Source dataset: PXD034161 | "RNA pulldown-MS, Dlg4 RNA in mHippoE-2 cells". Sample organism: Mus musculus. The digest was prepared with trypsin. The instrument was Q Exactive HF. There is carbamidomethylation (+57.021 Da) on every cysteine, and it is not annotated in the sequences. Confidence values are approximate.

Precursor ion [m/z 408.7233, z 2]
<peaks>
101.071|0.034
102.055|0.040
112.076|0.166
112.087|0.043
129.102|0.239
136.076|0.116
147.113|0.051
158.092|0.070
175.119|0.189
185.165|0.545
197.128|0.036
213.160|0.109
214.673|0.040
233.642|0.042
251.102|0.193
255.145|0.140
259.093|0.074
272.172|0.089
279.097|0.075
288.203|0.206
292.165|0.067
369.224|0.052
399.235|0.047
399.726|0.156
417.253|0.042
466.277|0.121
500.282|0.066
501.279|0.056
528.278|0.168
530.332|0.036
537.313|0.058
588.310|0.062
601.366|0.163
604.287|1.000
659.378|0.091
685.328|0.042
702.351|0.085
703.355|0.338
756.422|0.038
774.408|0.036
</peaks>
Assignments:
175.12 → y1
604.29 → y6
703.36 → y7
213.16 → b2
158.09 → y1-NH3
185.17 → a2
197.13 → internal-VP
112.09 → R-NH3 immonium
Matches:
1. LVPSMGGR 95%
Elemental formula: C34H61N11O10S
Error: -0.4 ppm
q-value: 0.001
Source protein: Non-homologous end joining factor IFFO1 (Iffo1, Q8BXL9)
Residues: 360-367
Taxon: Mus musculus